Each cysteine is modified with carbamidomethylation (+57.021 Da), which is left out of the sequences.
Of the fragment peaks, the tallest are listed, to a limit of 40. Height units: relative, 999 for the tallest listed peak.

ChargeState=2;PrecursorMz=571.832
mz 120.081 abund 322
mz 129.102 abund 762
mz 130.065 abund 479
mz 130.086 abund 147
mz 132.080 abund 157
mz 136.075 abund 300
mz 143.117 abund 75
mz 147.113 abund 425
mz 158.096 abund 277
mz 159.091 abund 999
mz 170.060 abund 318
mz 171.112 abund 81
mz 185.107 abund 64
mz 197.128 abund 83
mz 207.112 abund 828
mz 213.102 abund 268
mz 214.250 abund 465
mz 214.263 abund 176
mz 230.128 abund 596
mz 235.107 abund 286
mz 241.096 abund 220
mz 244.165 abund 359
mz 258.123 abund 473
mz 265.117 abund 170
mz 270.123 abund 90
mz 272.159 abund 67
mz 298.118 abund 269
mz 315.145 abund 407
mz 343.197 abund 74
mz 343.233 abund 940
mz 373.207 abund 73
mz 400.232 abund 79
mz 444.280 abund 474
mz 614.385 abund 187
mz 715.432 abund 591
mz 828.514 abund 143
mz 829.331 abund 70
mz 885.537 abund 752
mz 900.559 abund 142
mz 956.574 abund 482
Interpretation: WAGITAVTPVK
Confidence: confident
Other possibilities: none in contention
Modifications: none
Chemical formula: C54H87N13O14
Calculated monoisotopic mass: 1141.6495 Da
Bonds covered: 8 of 10
Source protein: C4-type zinc ribbon domain-containing protein (NAMH_1454, B9L658)
Residues whose order the peaks leave open: A6-V7, P9-V10
Ion assignments: y1-H2O at 129.10 | y1-NH3 at 130.09 | GI-CO internal at 143.12 | y1 at 147.11 | imm(W) at 159.09 | GI internal at 171.11 | PV internal at 197.13 | a2 at 230.13 | b2 at 258.12 | GIT internal at 272.16 | b3 at 315.15 | AGIT internal at 343.20 | y3 at 343.23 | TAVT internal at 373.21 | y4 at 444.28 | y6 at 614.39 | y7 at 715.43 | y8 at 828.51 | y9 at 885.54 | y10 at 956.57

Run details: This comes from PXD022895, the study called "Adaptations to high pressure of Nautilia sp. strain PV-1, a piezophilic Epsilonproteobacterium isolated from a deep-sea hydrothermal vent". Biological source: Nautilia sp. PV-1. Recorded for this sample: strain: PV-1; material: cells; genome: NZ_CP026530. Peptides were generated by digestion with trypsin. These spectra were measured on Q Exactive HF.